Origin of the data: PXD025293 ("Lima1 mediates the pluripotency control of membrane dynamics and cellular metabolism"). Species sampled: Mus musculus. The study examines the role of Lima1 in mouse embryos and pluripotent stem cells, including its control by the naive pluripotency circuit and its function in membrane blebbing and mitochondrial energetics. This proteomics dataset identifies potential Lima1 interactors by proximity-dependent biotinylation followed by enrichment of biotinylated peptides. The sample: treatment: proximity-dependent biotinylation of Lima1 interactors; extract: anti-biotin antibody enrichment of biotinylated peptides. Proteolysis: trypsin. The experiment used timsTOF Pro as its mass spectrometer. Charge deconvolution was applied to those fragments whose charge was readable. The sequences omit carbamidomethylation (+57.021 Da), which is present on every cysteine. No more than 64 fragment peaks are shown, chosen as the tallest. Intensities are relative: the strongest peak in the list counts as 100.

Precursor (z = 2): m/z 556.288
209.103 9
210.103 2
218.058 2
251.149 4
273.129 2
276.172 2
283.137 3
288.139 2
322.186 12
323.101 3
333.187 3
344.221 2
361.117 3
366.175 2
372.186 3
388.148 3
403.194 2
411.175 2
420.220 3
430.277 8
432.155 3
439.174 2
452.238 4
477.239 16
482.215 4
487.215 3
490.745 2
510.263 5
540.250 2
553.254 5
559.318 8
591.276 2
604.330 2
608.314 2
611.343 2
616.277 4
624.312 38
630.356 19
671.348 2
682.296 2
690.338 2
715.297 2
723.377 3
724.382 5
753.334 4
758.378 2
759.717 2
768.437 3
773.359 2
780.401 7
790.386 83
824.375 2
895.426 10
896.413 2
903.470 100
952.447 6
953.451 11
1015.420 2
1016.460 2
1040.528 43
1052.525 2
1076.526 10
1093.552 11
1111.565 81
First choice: AHLCAEAALR
Confidence in the match: 99%
Molecular formula: C46H78N16O14S | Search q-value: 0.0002 | Protein match: Proliferation-associated protein 2G4 (Pa2g4, P50580) | Protein positions: 146-155 | Measured neutral mass: 1110.561 Da
Interpreted peaks: 430.277 y4, 559.318 y5, 630.356 y6, 790.386 y7, 903.470 y8, 452.238 y8(2+), 1040.528 y9, 209.103 b2, 322.186 b3, 482.215 b4, 553.254 b5, 682.296 b6, 753.334 b7, 824.375 b8, 773.359 y7-NH3, 1111.565 precursor, 251.149 HL internal, 361.117 CAE internal, 432.155 CAEA internal